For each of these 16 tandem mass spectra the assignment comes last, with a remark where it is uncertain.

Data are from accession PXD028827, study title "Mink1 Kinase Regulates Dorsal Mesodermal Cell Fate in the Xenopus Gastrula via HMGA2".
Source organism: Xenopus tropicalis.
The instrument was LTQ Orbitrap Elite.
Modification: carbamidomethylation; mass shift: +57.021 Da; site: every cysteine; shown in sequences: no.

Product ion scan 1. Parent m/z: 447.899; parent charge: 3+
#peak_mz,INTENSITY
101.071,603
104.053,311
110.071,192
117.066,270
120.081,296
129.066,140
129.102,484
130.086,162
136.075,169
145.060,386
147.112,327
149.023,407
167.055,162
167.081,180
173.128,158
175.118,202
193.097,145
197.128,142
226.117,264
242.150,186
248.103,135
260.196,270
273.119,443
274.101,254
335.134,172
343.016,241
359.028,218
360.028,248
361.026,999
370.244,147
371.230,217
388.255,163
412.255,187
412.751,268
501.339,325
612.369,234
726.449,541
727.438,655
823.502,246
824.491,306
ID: SGQMN(+0.98)PPQIQLK (confidence 60%) / SGQ(+0.98)MNPPQIQLK (confidence 25%) / SGQMNPPQ(+0.98)IQLK (confidence 15%)
Fragment ions for the leading candidate: 101.07 Imm-Q; 104.05 Imm-M; 117.07 a2; 129.10 y1-18; 130.09 y1-17; 145.06 b2; 147.11 y1; 260.20 y2; 273.12 b3; 370.24 y3-18; 371.23 y3-17; 388.26 y3; 412.26 y7^2+; 501.34 y4; 612.37 y5-17; 726.45 y6; 823.50 y7

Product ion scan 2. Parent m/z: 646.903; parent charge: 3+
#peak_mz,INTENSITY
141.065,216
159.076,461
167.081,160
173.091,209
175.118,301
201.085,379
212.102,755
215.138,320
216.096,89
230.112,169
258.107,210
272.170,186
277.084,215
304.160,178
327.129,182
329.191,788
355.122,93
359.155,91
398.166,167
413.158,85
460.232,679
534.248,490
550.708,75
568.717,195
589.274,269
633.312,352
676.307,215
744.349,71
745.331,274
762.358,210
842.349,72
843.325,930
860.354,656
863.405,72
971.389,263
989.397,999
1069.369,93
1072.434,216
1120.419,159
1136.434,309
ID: ASAEGASMM(+15.99)EDS(+79.97)SEMGPR (confidence 80%) / ASAEGASM(+15.99)MEDS(+79.97)SEMGPR (confidence 15%)
Fragment ions for the leading candidate: 141.07 b2-18; 159.08 b2; 173.09 internal AE-28; 175.12 y1; 201.09 internal AE; 212.10 b3-18; 216.10 internal GAS; 230.11 b3; 258.11 internal AEG; 272.17 y2; 277.08 internal M(+15.99)E; 329.19 y3; 359.16 b4; 398.17 b5-18; 460.23 y4; 568.72 y10-98^2+; 589.27 y5; 676.31 y6; 745.33 y7-98; 860.35 y8-98; 989.40 y9-98; 1069.37 y9-18; 1136.43 y10-98

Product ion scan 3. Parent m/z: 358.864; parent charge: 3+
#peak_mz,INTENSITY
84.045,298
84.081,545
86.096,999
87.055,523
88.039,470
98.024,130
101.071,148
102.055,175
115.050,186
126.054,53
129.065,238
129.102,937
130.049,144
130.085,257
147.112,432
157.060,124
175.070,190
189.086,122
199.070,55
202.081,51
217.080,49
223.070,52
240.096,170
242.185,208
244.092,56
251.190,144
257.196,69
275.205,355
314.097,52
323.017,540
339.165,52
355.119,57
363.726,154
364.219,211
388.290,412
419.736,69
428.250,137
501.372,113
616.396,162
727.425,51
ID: NSEQN(+0.98)ILKK (confidence 98%)
PTMs: deamidation on N5; Calculated monoisotopic mass: 1073.5717 Da; Intensity explained: 71%; Bonds covered: 6 of 8
Fragment ions: 84.05 Imm-E-18; 84.08 Imm-K-17; 86.10 Imm-L/I; 87.06 a1; 101.07 Imm-Q; 102.06 Imm-E; 129.10 y1-18; 130.09 y1-17; 147.11 y1; 189.09 internal SE-28; 199.07 internal SE-18; 202.08 b2; 217.08 internal SE; 242.19 internal LK; 244.09 internal QN(+0.98); 251.19 y4^2+; 257.20 y2-18; 275.21 y2; 314.10 b3-17; 364.22 y6-17^2+; 388.29 y3; 428.25 y7-18^2+; 501.37 y4; 616.40 y5; 727.43 y6-17

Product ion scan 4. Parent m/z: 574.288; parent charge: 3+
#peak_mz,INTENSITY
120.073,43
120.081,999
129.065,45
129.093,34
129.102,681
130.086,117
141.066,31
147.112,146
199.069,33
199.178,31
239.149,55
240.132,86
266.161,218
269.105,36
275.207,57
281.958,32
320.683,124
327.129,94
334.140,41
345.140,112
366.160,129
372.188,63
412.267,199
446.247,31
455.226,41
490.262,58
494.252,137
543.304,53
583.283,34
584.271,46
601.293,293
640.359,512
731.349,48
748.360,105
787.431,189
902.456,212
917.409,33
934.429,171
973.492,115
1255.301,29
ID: KQN(+0.98)TQFADFPMHKK (confidence 85%) / KQ(+0.98)NTQFADFPMHKK (confidence 10%)
PTMs: deamidation on N3; Calculated monoisotopic mass: 1719.8403 Da; Intensity explained: 92%; Bonds covered: 10 of 13
Fragment ions for the leading candidate: 120.08 b2-18^2+; 129.10 y1-18; 130.09 y1-17; 147.11 y1; 239.15 b2-18; 240.13 b2-17; 266.16 internal HK; 269.11 internal MH; 275.21 y2; 320.68 y5^2+; 327.13 internal QN(+0.98)T-18; 334.14 internal FAD; 345.14 internal QN(+0.98)T; 366.16 internal PMH; 372.19 b3; 412.27 y3; 455.23 b4-18; 494.25 internal PMHK; 543.30 y4; 583.28 b5-18; 584.27 b5-17; 601.29 b5; 640.36 y5; 748.36 b6; 787.43 y6; 902.46 y7; 934.43 b8; 973.49 y8

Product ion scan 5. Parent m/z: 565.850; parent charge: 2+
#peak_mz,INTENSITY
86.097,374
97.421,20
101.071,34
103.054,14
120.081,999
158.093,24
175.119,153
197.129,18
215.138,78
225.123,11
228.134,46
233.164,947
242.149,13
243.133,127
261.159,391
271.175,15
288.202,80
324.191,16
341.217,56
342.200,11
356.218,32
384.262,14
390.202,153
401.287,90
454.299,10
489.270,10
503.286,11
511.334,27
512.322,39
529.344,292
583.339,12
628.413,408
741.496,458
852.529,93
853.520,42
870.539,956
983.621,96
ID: FLQ(+0.98)LVQLLR (confidence 99%)
PTMs: deamidation on Q3; Calculated monoisotopic mass: 1129.6859 Da; Intensity explained: 97%; Bonds covered: 8 of 8
Fragment ions: 86.10 Imm-L/I; 101.07 Imm-Q; 120.08 Imm-F; 158.09 y1-17; 175.12 y1; 215.14 internal LQ(+0.98)-28; 228.13 internal VQ; 233.16 a2; 242.15 internal QL; 243.13 internal LQ(+0.98); 261.16 b2; 271.18 y2-17; 288.20 y2; 341.22 internal LVQ; 342.20 internal Q(+0.98)LV; 356.22 internal LQ(+0.98)L; 384.26 y3-17; 390.20 b3; 401.29 y3; 454.30 internal LVQL; 503.29 b4; 511.33 y4-18; 512.32 y4-17; 529.34 y4; 628.41 y5; 741.50 y6; 853.52 y7-17; 870.54 y7; 983.62 y8

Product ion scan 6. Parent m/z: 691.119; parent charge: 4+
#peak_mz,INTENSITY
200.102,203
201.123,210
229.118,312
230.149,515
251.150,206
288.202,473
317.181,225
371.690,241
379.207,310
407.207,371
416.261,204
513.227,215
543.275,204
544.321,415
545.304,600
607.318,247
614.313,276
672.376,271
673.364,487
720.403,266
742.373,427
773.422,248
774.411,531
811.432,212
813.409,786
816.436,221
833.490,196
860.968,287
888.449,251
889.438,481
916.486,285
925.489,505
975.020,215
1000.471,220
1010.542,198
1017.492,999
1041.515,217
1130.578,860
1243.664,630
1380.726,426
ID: TKSPEAQAVEVLQHLIQDTQ(+0.98)QQIR (confidence 45%) / TKSPEAQAVEVLQHLIQDTQQ(+0.98)QIR (confidence 40%) / TKSPEAQAVEVLQHLIQDTQQQ(+0.98)IR (confidence 10%)
Fragment ions for the leading candidate: 200.10 internal AQ; 201.12 internal VE-28; 229.12 internal VE; 230.15 b2; 251.15 internal HL; 288.20 y2; 317.18 b3; 371.69 b7^2+; 379.21 internal LQH; 407.21 b8^2+; 416.26 y3; 543.28 b5; 544.32 y4; 614.31 b6; 673.36 y5; 742.37 b7; 774.41 y6; 811.43 y13^2+; 813.41 b8; 816.44 b15^2+; 860.97 y14^2+; 889.44 y7; 916.49 y15-18^2+; 925.49 y15^2+; 975.02 y16^2+; 1000.47 y8-17; 1010.54 y17^2+; 1017.49 y8; 1041.52 b10; 1130.58 y9; 1243.66 y10; 1380.73 y11

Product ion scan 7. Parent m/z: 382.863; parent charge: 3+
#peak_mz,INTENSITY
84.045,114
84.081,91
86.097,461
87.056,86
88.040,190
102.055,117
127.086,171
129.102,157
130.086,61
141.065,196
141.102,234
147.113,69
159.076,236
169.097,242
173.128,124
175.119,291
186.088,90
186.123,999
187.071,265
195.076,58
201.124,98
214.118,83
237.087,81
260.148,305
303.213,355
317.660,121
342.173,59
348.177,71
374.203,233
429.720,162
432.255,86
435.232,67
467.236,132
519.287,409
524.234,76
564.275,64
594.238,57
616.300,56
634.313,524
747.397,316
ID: NVGQ(+0.98)LDSEKR (confidence 95%)
PTMs: deamidation on Q4; Calculated monoisotopic mass: 1145.5677 Da; Intensity explained: 74%; Bonds covered: 7 of 9
Fragment ions: 84.05 Imm-E-18; 84.08 Imm-K-17; 86.10 Imm-L/I; 87.06 a1; 88.04 Imm-D; 102.06 Imm-E; 159.08 internal GQ(+0.98)-28; 175.12 y1; 186.12 a2; 187.07 internal GQ(+0.98); 214.12 b2; 260.15 y4^2+; 303.21 y2; 317.66 y5^2+; 374.20 y6^2+; 429.72 y7-18^2+; 432.26 y3; 467.24 y8^2+; 519.29 y4; 616.30 y5-18; 634.31 y5; 747.40 y6

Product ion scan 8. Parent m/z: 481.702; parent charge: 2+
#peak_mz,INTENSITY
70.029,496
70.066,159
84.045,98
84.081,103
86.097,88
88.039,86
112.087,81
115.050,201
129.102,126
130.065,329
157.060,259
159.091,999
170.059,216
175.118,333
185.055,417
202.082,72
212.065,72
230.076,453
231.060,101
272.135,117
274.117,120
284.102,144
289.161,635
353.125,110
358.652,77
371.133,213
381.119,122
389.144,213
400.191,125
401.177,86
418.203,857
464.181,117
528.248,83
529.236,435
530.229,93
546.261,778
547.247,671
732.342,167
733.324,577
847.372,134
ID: N(+0.98)NWQ(+0.98)ENR (confidence 55%) / N(+0.98)N(+0.98)WQENR (confidence 20%) / NN(+0.98)WQ(+0.98)ENR (confidence 20%)
Fragment ions for the leading candidate: 84.05 Imm-E-18; 88.04 a1; 112.09 Imm-R-17; 159.09 Imm-W; 175.12 y1; 202.08 a2; 212.07 b2-18; 230.08 b2; 272.14 y2-17; 289.16 y2; 358.65 y5-17^2+; 400.19 y3-18; 401.18 y3-17; 418.20 y3; 529.24 y4-18; 547.25 y4; 733.32 y5; 847.37 y6

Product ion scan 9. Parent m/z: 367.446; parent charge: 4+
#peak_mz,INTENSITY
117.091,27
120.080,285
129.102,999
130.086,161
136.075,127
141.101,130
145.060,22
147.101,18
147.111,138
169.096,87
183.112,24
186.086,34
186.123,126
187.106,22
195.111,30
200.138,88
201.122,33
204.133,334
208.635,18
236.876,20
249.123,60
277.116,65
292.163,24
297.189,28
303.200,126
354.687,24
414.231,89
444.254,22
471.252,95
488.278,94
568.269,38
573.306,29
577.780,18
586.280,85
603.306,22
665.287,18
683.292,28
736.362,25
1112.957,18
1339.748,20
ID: PAKFEYKN(+0.98)GQVGK (confidence 98%)
PTMs: deamidation on N8; Calculated monoisotopic mass: 1465.7565 Da; Intensity explained: 91%; Bonds covered: 10 of 12
Fragment ions: 120.08 Imm-F; 129.10 y1-18; 130.09 y1-17; 136.08 Imm-Y; 141.10 a2; 147.11 y1; 169.10 b2; 186.09 internal GQ; 186.12 y2-18; 187.11 y2-17; 200.14 internal AK; 204.13 y2; 249.12 internal FE-28; 277.12 internal FE; 292.16 internal YK; 297.19 b3; 303.20 y3; 414.23 y4-17; 444.25 b4; 471.25 y5-17; 488.28 y5; 568.27 internal KFEY; 573.31 b5; 586.28 y6-17; 603.31 y6; 736.36 b6

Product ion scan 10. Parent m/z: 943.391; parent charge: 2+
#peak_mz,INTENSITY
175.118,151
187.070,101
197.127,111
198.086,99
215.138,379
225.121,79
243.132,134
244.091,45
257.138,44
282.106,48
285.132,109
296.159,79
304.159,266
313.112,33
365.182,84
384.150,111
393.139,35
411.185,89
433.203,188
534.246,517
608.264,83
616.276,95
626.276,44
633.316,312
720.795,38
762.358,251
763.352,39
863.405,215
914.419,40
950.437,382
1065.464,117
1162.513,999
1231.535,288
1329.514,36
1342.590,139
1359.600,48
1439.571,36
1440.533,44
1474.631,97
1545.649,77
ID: EIAN(+0.98)QS(+79.97)PDSTEVTEER (confidence 98%)
PTMs: deamidation on N4 and phosphorylation on S6; Calculated monoisotopic mass: 1884.7626 Da; Intensity explained: 82%; Bonds covered: 12 of 15
Fragment ions: 175.12 y1; 187.07 internal AN(+0.98); 215.14 a2; 225.12 b2-18; 243.13 b2; 244.09 internal N(+0.98)Q; 296.16 b3-18; 304.16 y2; 411.19 b4-18; 433.20 y3; 534.25 y4; 626.28 b6-98; 633.32 y5; 762.36 y6; 763.35 y6 iso1; 863.41 y7; 950.44 y8; 1065.46 y9; 1162.51 y10; 1231.54 y11-98; 1329.51 y11; 1359.60 y12-98; 1439.57 y12-18; 1440.53 y12-17; 1474.63 y13-98; 1545.65 y14-98

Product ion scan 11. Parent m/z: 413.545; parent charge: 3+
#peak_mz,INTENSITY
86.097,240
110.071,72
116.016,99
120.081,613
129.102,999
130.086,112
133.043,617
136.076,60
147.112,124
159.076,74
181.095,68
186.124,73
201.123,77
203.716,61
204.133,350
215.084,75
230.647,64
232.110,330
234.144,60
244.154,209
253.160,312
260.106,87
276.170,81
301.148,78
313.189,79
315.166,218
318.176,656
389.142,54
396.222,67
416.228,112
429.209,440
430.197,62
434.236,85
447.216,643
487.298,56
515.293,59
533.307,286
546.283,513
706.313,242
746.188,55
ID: FKGTVCVENGK (confidence 99%)
PTMs: only the fixed ones; Calculated monoisotopic mass: 1237.6125 Da; Intensity explained: 79%; Bonds covered: 8 of 10
Fragment ions: 120.08 Imm-F; 129.10 y1-18; 130.09 y1-17; 133.04 Imm-C(cam); 147.11 y1; 159.08 internal GT; 186.12 y2-18; 201.12 internal TV; 204.13 y2; 232.11 internal VC-28; 260.11 internal VC; 276.17 b2; 301.15 y3-17; 318.18 y3; 389.14 internal CVE; 416.23 b4-18; 429.21 y4-18; 430.20 y4-17; 434.24 b4; 447.22 y4; 515.29 b5-18; 533.31 b5; 546.28 y5; 706.31 y6

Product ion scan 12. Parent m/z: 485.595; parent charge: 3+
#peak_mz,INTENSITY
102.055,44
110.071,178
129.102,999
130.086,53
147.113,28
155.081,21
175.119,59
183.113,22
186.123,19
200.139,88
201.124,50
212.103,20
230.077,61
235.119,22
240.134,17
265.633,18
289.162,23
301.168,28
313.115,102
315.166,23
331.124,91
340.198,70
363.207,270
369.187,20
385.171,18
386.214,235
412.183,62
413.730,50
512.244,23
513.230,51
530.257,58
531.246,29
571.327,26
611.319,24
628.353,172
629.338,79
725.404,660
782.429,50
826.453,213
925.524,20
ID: AKN(+0.98)NTVTPGGKPNR (confidence 90%) / AKNN(+0.98)TVTPGGKPNR (confidence 10%)
PTMs: deamidation on N3; Calculated monoisotopic mass: 1453.7637 Da; Intensity explained: 62%; Bonds covered: 10 of 13
Fragment ions for the leading candidate: 155.08 internal PG; 175.12 y1; 183.11 b2-17; 186.12 internal GK; 200.14 b2; 201.12 internal TV; 212.10 internal PN; 230.08 internal N(+0.98)N; 265.63 b5^2+; 289.16 y2; 313.12 internal N(+0.98)NT-18; 315.17 b3; 331.12 internal N(+0.98)NT; 340.20 internal KPN; 363.21 y7^2+; 369.19 y3-17; 386.21 y3; 412.18 b4-17; 413.73 y8^2+; 512.24 b5-18; 513.23 b5-17; 530.26 b5; 571.33 y5; 611.32 b6-18; 628.35 y6; 725.40 y7; 826.45 y8; 925.52 y9

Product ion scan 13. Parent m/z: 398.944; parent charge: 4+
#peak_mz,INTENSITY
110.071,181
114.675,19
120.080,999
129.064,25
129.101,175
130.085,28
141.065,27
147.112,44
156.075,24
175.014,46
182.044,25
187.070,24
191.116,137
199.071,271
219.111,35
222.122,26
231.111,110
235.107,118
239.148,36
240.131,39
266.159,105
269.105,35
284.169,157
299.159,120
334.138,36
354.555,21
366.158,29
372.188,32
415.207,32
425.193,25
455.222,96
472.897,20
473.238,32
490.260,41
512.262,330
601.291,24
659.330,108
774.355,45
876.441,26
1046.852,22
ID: KQN(+0.98)TQFADFPMHK (confidence 80%) / KQ(+0.98)NTQFADFPMHK (confidence 15%)
Fragment ions for the leading candidate: 110.07 Imm-H; 120.08 b2-18^2+; 129.10 y1-18; 130.09 y1-17; 147.11 y1; 187.07 internal AD; 191.12 internal FA-28; 219.11 internal FA; 239.15 b2-18; 240.13 b2-17; 266.16 y2-18; 269.11 internal MH; 284.17 y2; 334.14 internal FAD; 366.16 internal PMH; 372.19 b3; 415.21 y3; 455.22 b4-18; 473.24 b4; 512.26 y4; 601.29 b5; 659.33 y5; 774.36 y6

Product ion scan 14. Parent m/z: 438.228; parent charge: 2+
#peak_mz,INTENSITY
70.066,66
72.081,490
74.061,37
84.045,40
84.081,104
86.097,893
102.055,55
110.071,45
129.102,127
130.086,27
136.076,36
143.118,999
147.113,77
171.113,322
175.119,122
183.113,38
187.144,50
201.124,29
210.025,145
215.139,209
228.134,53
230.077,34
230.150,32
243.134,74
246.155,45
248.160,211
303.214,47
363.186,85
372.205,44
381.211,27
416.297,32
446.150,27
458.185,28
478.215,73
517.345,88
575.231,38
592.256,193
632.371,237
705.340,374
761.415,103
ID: AVLNDN(+0.98)TK (confidence 99%)
PTMs: deamidation on N6; Calculated monoisotopic mass: 874.4396 Da; Intensity explained: 74%; Bonds covered: 6 of 7
Fragment ions: 72.08 Imm-V; 74.06 Imm-T; 84.08 Imm-K-17; 86.10 Imm-L/I; 129.10 y1-18; 130.09 y1-17; 143.12 a2; 147.11 y1; 171.11 b2; 228.13 internal LN; 230.08 internal ND; 230.15 y2-18; 248.16 y2; 363.19 y3; 381.21 b4-17; 446.15 internal NDN(+0.98)T; 458.19 internal LNDN(+0.98); 478.22 y4; 575.23 y5-17; 592.26 y5; 705.34 y6

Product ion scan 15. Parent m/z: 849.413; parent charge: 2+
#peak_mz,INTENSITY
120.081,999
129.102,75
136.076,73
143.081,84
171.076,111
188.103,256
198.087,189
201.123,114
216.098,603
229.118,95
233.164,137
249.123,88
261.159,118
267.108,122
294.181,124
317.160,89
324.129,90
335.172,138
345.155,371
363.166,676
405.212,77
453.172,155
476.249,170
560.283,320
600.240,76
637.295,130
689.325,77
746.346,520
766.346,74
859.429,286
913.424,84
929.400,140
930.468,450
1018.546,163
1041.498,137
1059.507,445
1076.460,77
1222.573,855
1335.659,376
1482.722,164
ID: NTFLYQ(+0.98)AIGEHEFK (confidence 99%)
PTMs: deamidation on Q6; Calculated monoisotopic mass: 1696.8097 Da; Intensity explained: 87%; Bonds covered: 10 of 13
Fragment ions: 120.08 Imm-F; 129.10 y1-18; 136.08 Imm-Y; 188.10 a2; 198.09 b2-18; 216.10 b2; 233.16 internal FL-28; 249.12 internal TF; 261.16 internal FL; 267.11 internal EH; 294.18 y2; 324.13 internal GEH; 335.17 a3; 345.16 b3-18; 363.17 b3; 405.21 y3-18; 453.17 internal GEHE; 476.25 b4; 560.28 y4; 689.33 y5; 746.35 y6; 859.43 y7; 930.47 y8; 1041.50 y9-18; 1059.51 y9; 1222.57 y10; 1335.66 y11; 1482.72 y12

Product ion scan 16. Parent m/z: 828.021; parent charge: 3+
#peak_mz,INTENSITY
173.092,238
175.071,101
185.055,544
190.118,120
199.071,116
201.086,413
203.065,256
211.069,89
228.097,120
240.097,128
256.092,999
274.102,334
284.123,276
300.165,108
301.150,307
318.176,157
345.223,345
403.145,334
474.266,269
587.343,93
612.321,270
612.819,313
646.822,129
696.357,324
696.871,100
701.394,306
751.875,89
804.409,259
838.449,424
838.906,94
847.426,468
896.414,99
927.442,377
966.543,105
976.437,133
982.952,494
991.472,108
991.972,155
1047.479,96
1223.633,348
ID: DSAEQCSSQVS(+79.97)PCKHNIELGR (confidence 99%)
PTMs: phosphorylation on S11; Calculated monoisotopic mass: 2481.0414 Da; Intensity explained: 76%; Bonds covered: 12 of 20
Fragment ions: 173.09 internal AE-28; 175.07 a2; 185.06 b2-18; 201.09 internal AE; 203.07 b2; 256.09 b3-18; 274.10 b3; 345.22 y3; 403.15 b4; 474.27 y4; 587.34 y5; 612.32 y10^2+; 612.82 y10^2+ iso1; 646.82 y11-98^2+; 696.36 y12-98^2+; 696.87 y12-98^2+ iso1; 701.39 y6; 838.45 y7; 847.43 y15-98^2+; 896.41 y15^2+; 927.44 y16-98^2+; 966.54 y8; 976.44 y16^2+; 991.47 y17-98^2+; 991.97 y17-98^2+ iso1; 1223.63 y10